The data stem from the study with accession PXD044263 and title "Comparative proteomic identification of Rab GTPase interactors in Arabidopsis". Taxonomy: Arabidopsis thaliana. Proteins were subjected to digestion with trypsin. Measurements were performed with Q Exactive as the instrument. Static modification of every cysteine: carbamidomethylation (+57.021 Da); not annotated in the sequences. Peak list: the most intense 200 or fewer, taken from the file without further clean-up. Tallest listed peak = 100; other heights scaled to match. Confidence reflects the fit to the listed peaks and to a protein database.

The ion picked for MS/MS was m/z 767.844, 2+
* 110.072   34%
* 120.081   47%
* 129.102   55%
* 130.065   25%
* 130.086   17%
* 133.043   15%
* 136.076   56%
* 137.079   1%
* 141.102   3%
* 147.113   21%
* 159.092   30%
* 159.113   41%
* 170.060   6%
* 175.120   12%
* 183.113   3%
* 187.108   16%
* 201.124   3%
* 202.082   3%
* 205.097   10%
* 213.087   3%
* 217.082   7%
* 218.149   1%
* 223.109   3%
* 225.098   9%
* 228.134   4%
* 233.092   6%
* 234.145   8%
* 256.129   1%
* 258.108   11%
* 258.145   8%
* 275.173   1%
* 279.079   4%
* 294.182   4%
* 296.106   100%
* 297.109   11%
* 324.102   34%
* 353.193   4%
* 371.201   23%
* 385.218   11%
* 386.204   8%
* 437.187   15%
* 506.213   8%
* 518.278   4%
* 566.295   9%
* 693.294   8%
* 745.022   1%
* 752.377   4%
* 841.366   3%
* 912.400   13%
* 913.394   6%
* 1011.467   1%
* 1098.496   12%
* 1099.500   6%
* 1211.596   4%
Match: CYLSVACYFHSK
How sure: 0.99
Modified residues: only the fixed ones
Calculated monoisotopic mass: 1533.6745 Da
Cleavages seen: 9 of 11
Observed mass: 1533.673 Da
Order not fixed by the main ion series: C1-Y2, C7-Y8
Peak labels:
110.072 → immonium H
120.081 → immonium F
129.102 → y1-H2O
130.086 → y1-NH3
133.043 → a1
136.076 → immonium Y
137.079 → immonium Y M+1
147.113 → y1
159.113 → internal SV-CO
183.113 → internal LS-H2O
187.108 → internal SV
201.124 → internal LS
225.098 → internal HS
234.145 → y2
258.145 → internal SVA
296.106 → a2
297.109 → a2 M+1
324.102 → b2
353.193 → y3-H2O
371.201 → y3
437.187 → b3
506.213 → b4-H2O
518.278 → y4
841.366 → y6
912.400 → y7
1011.467 → y8
1098.496 → y9
1099.500 → y9 M+1
1211.596 → y10